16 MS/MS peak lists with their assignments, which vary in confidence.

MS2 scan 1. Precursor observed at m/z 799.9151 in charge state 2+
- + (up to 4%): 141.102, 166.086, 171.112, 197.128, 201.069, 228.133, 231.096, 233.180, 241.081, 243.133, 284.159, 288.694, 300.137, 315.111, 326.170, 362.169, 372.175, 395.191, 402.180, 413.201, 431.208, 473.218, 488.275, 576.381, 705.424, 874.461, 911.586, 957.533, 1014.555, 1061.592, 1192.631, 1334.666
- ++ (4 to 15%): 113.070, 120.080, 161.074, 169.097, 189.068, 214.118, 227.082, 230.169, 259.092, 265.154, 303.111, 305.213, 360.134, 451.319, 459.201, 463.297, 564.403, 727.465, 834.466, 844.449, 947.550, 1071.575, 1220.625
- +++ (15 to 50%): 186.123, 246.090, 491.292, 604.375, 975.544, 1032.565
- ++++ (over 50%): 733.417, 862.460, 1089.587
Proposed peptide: (+304.21)-WIEELGGMNVF
ID confidence: 0.99
Ions assigned:
120.080,imm F
161.074,internal GM-CO
166.086,y1
171.112,internal LG
186.123,internal NV-CO
189.068,internal GM
214.118,internal NV
228.133,internal LGG
231.096,internal EE-CO
241.081,internal EE-H2O
243.133,internal IE
246.090,internal MN
259.092,internal EE
265.154,y2
303.111,internal GMN
305.213,whole tag
360.134,internal GGMN
362.169,y3-NH3
372.175,internal IEE
402.180,internal GMNV
463.297,a1
491.292,b1
576.381,a2
604.375,b2
705.424,a3
733.417,b3
834.466,a4
844.449,b4-H2O
862.460,b4
947.550,a5
957.533,b5-H2O
975.544,b5
1014.555,b6-H2O
1032.565,b6
1061.592,a7
1071.575,b7-H2O
1089.587,b7
1192.631,a8
1220.625,b8
1334.666,b9

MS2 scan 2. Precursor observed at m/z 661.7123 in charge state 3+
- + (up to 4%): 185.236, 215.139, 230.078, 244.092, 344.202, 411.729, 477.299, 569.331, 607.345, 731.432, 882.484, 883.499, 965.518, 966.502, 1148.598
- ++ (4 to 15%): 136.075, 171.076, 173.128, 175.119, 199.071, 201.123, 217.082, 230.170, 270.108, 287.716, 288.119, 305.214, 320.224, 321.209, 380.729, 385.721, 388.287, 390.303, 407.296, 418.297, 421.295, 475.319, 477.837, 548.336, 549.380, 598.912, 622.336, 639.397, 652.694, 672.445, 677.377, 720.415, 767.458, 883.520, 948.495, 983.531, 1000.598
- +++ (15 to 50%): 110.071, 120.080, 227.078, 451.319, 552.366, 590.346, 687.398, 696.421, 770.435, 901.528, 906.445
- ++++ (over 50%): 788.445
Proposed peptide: (+304.21)-LGPDTIVTDAGSTK(+304.21)
ID confidence: 0.99
Ions assigned:
173.128,internal VT-CO
199.071,internal DT-H2O
201.123,internal VT
215.139,internal TI
217.082,internal DT
244.092,internal DAG
270.108,internal GPD
288.119,internal TDA
305.214,whole tag
390.303,a1
418.297,b1
451.319,y1
475.319,b2
552.366,y2
639.397,y3
687.398,b4
696.421,y4
767.458,y5
770.435,b5-H2O
788.445,b5
882.484,y6
883.520,b6-H2O
901.528,b6
965.518,y7-H2O
966.502,y7-NH3
983.531,y7
1000.598,b7

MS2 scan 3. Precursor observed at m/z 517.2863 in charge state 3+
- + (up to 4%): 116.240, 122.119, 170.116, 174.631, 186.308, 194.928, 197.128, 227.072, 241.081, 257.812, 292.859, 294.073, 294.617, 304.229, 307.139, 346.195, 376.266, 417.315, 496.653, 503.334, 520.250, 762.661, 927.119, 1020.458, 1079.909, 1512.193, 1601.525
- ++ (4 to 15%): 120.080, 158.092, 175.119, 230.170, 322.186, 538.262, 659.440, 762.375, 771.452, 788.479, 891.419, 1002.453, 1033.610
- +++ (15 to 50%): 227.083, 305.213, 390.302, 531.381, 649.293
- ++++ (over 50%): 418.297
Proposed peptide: (+304.21)-IIQELE(-18.01)SEFR
ID confidence: 0.80
Ions assigned:
120.080,imm F
158.092,y1-NH3
175.119,y1
305.213,whole tag
322.186,y2
390.302,a1
418.297,b1
520.250,y4-H2O
531.381,b2
538.262,y4
649.293,y5
659.440,b3
762.375,y6
771.452,b4-NH3
788.479,b4
891.419,y7
1002.453,y8-NH3

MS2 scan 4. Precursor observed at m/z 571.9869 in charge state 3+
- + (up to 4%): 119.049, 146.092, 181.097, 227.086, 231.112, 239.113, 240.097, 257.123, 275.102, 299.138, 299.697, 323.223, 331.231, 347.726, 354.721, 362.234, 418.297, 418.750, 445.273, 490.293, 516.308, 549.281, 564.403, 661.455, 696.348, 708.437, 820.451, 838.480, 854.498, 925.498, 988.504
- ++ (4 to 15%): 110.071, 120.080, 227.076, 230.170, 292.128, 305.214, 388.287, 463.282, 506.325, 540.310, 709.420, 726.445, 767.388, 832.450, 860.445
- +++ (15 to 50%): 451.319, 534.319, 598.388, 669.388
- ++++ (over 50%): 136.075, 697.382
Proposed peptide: (+304.21)-GTAYYQQFK(+304.21)
ID confidence: 0.99
Ions assigned:
120.080,imm F
136.075,imm Y
257.123,internal QQ
292.128,internal YQ
299.697,y2(2+)
305.214,whole tag
362.234,b1
445.273,b2-H2O
451.319,y1
463.282,b2
506.325,a3
516.308,b3-H2O
534.319,b3
598.388,y2
669.388,a4
697.382,b4
708.437,y3-H2O
709.420,y3-NH3
726.445,y3
832.450,a5
854.498,y4
860.445,b5
988.504,b6

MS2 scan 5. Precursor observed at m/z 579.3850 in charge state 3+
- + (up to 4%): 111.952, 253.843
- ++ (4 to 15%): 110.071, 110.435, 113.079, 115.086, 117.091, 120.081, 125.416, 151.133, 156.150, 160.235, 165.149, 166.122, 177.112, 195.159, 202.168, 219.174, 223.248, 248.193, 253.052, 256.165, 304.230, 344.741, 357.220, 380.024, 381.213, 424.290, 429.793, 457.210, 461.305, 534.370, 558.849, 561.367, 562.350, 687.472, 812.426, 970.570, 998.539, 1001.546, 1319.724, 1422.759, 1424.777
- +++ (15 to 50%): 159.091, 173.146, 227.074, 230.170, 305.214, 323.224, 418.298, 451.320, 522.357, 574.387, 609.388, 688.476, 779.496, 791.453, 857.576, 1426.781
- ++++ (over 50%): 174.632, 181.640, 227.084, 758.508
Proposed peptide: (+304.21)-VGLIAVVGLSAK(+304.21) as its M+1 isotope
ID confidence: 0.99
Ions assigned:
256.165,internal VVG
305.214,whole tag
451.320,y1
461.305,b2
522.357,y2
574.387,b3
609.388,y3
687.472,b4
688.476,b4+i
758.508,b5
779.496,y5
857.576,b6

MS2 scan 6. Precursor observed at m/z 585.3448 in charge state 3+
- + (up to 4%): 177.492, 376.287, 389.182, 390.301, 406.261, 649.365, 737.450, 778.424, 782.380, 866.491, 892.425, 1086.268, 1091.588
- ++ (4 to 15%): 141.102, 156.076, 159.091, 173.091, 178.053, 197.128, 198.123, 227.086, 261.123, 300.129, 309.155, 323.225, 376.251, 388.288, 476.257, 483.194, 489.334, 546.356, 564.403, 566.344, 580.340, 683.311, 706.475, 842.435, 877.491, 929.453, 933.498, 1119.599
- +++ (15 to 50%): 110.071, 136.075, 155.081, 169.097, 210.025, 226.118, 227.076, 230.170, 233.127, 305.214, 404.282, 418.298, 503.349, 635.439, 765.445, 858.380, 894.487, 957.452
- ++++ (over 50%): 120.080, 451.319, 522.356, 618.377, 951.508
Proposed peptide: (+304.21)-VVDFEGPALAK(+304.21)
ID confidence: 0.90
Ions assigned:
120.080,imm F
141.102,internal PA-CO
155.081,internal GP
169.097,internal PA
226.118,internal GPA
305.214,whole tag
376.287,a1
404.282,b1
451.319,y1
503.349,b2
522.356,y2
618.377,b3
635.439,y3
706.475,y4
737.450,a4
765.445,b4
866.491,a5
894.487,b5
933.498,b6-H2O
951.508,b6
1119.599,b8

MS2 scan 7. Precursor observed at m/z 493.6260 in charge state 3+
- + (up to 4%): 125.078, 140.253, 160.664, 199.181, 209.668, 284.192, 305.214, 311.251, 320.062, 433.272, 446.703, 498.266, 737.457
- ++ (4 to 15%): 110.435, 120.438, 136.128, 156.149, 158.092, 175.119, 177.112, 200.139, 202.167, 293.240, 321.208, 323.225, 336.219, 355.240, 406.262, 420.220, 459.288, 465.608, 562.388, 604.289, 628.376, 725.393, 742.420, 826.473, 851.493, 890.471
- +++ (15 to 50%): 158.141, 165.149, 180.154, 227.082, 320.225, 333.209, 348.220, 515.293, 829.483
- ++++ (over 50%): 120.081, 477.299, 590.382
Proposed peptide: (+304.21)-TALFNLLT(-18.01)GSR
ID confidence: 0.40
Alternative assignments: (+304.21)-TALFNLLTGS(-18.01)R (confidence 0.20)
Ions assigned for the leading candidate:
120.081,imm F
158.092,y1-NH3
175.119,y1
305.214,whole tag
406.262,b1
459.288,b2-H2O
477.299,b2
498.266,y5-NH3
515.293,y5
562.388,a3
590.382,b3
628.376,y6
725.393,y7-NH3
737.457,b4
742.420,y7
851.493,b5

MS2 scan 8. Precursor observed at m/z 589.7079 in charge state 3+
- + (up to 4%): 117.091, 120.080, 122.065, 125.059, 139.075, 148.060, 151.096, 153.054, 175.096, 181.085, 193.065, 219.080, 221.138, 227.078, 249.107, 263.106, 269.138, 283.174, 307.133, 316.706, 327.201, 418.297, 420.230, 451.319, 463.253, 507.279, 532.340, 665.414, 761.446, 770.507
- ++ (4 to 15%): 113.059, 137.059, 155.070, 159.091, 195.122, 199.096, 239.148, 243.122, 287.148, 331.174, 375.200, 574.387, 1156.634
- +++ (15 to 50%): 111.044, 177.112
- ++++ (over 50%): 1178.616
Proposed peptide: (+304.21)-IGVPVFLADVK(+304.21) as its M+1 isotope
ID confidence: 0.60
Ions assigned:
120.080,imm F
418.297,b1
451.319,y1
574.387,b3
665.414,y3
770.507,b5

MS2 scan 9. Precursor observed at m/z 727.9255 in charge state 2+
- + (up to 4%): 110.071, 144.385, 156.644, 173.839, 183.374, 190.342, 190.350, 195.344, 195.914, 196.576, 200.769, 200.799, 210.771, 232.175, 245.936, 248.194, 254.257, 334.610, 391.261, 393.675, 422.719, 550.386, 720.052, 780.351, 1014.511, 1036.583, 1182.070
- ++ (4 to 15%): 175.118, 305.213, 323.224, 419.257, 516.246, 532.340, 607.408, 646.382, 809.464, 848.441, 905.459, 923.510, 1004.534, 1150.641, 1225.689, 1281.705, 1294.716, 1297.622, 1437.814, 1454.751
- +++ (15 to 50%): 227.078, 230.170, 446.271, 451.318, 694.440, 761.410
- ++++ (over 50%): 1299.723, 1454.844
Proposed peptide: (+304.21)-NLNDSGVK(+304.21)
ID confidence: 0.99
Ions assigned:
305.213,whole tag
391.261,a1
419.257,b1
451.318,y1
532.340,b2
550.386,y2
607.408,y3
646.382,b3
694.440,y4
761.410,b4
809.464,y5
848.441,b5
905.459,b6
923.510,y6
1004.534,b7
1454.844,prec

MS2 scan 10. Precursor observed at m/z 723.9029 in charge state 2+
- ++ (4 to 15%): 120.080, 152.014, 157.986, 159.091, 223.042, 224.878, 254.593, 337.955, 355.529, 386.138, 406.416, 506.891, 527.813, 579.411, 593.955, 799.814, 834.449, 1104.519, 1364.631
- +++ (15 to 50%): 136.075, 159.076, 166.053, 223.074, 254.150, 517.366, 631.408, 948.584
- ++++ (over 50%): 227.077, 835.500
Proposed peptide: (+304.21)-VINFGLIYGM(+15.99)
ID confidence: 0.99
Ions assigned:
120.080,imm F
136.075,imm Y
159.076,y2-CH4SO
166.053,y1
223.074,y2
386.138,y3
517.366,b2
631.408,b3
835.500,b5
948.584,b6

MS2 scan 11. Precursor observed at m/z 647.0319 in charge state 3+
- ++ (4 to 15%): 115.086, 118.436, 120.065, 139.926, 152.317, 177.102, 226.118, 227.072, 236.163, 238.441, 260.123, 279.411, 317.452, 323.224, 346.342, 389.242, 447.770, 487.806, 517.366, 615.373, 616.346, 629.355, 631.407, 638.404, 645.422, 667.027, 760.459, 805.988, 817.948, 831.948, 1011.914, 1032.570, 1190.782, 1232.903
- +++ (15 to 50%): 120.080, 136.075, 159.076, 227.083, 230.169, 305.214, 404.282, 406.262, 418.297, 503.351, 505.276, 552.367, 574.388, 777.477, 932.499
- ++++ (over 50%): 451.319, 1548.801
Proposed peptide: (+304.21)-VVAADDGVMPQTK(+304.21)
ID confidence: 0.99
Ions assigned:
305.214,whole tag
389.242,y4(2+)
404.282,b1
451.319,y1
503.351,b2
552.367,y2
574.388,b3
645.422,b4
760.459,b5
777.477,y4
932.499,b7

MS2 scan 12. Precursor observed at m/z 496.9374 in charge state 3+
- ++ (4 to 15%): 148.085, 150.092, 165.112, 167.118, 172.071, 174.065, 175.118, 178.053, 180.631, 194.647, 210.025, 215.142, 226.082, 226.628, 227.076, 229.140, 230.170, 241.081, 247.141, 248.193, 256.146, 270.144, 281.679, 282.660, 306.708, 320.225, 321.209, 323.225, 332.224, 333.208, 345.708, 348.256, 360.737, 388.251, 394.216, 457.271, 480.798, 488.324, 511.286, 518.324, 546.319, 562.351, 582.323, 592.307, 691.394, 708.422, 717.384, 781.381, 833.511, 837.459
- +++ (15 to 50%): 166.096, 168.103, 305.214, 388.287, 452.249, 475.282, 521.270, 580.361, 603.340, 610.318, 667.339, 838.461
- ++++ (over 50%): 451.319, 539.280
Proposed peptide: (+304.21)-M(+15.99)SAGNQEK(+304.21)
ID confidence: 0.99
Ions assigned:
172.071,internal GN
281.679,y2-H2O(2+)
305.214,whole tag
345.708,y3-H2O(2+)
451.319,y1
452.249,b1
475.282,b2-CH4SO
511.286,a2
521.270,b2-H2O
539.280,b2
546.319,b3-CH4SO
562.351,y2-H2O
580.361,y2
582.323,a3
592.307,b3-H2O
603.340,b4-CH4SO
610.318,b3
667.339,b4
691.394,y3-NH3
708.422,y3
717.384,b5-CH4SO
781.381,b5

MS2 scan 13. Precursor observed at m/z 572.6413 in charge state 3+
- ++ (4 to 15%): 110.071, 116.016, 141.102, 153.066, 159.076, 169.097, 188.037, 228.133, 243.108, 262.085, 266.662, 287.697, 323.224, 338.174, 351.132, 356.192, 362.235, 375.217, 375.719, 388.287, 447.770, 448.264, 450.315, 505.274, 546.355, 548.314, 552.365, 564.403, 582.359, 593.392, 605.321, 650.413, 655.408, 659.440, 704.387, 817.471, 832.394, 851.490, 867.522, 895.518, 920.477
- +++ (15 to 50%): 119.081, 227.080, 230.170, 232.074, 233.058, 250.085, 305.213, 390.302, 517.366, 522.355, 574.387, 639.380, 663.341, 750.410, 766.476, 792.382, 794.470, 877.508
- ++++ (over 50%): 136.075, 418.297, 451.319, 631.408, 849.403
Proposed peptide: (+304.21)-GWDEGVQGMK(+304.21) as its M+1 isotope
ID confidence: 0.99
Ions assigned:
305.213,whole tag
362.235,b1
451.319,y1
548.314,b2
582.359,y2
639.380,y3
663.341,b3
750.410,y4-NH3
792.382,b4
849.403,b5

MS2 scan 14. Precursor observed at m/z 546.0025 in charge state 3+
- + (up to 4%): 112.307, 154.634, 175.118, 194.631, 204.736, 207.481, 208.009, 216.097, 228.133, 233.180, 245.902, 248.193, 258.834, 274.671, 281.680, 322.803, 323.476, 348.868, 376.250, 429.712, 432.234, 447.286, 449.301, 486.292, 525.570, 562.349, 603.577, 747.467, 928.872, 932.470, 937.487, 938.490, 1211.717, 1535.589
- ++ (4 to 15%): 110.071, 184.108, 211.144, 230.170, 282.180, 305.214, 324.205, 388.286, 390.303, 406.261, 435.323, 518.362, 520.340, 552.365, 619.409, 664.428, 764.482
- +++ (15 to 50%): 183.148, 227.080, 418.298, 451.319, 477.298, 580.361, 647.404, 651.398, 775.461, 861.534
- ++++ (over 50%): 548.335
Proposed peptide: (+304.21)-TAAVQPLAEK(+304.21)
ID confidence: 0.99
Ions assigned:
183.148,internal PL-CO
211.144,internal PL
228.133,internal VQ
281.680,y2-H2O(2+)
282.180,internal PLA
305.214,whole tag
406.261,b1
449.301,a2
451.319,y1
477.298,b2
486.292,y6-H2O(2+)
520.340,a3
548.335,b3
562.349,y2-H2O
580.361,y2
619.409,a4
647.404,b4
651.398,y3
747.467,a5
764.482,y4
775.461,b5
861.534,y5

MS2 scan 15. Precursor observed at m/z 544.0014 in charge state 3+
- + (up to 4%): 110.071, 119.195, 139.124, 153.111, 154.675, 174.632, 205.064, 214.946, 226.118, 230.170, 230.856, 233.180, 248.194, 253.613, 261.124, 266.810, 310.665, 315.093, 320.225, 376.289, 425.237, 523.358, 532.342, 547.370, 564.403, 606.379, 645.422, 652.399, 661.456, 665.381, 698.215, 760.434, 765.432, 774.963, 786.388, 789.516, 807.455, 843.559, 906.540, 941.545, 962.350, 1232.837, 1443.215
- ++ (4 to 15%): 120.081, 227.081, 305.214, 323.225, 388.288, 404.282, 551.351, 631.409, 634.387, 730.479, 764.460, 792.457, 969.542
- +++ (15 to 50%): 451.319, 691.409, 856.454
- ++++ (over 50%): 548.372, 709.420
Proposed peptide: (+304.21)-VFTGM(+15.99)LLPK(+304.21)
ID confidence: 0.99
Ions assigned:
120.081,imm F
205.064,internal GM(+15.99)
261.124,internal M(+15.99)L
305.214,whole tag
376.289,a1
404.282,b1
451.319,y1
523.358,a2
548.372,y2
551.351,b2
634.387,b3-H2O
652.399,b3
661.456,y3
691.409,b4-H2O
709.420,b4
792.457,b5-CH4SO
856.454,b5
941.545,a6
969.542,b6

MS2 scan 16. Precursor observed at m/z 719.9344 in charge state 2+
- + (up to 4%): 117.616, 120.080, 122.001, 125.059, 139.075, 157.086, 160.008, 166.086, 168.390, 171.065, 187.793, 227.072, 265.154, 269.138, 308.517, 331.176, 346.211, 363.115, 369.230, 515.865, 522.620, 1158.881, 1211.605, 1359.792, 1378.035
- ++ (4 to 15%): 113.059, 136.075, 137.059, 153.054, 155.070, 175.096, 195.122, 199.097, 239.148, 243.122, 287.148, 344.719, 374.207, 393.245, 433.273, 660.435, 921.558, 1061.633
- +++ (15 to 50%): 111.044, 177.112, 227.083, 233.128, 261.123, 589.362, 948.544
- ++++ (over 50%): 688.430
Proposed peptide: (+304.21)-QVGVPYIIVF
ID confidence: 0.99
Ions assigned:
120.080,imm F
136.075,imm Y
166.086,y1
265.154,y2
374.207,internal PYI
433.273,b1
589.362,b3
660.435,a4
688.430,b4
948.544,b6
1061.633,b7

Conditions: Proteins were subjected to digestion with trypsin. What were the spectra measured on? Orbitrap Exploris 480. Multiply charged fragments may be listed at their singly charged m/z, since the data were charge-deconvoluted.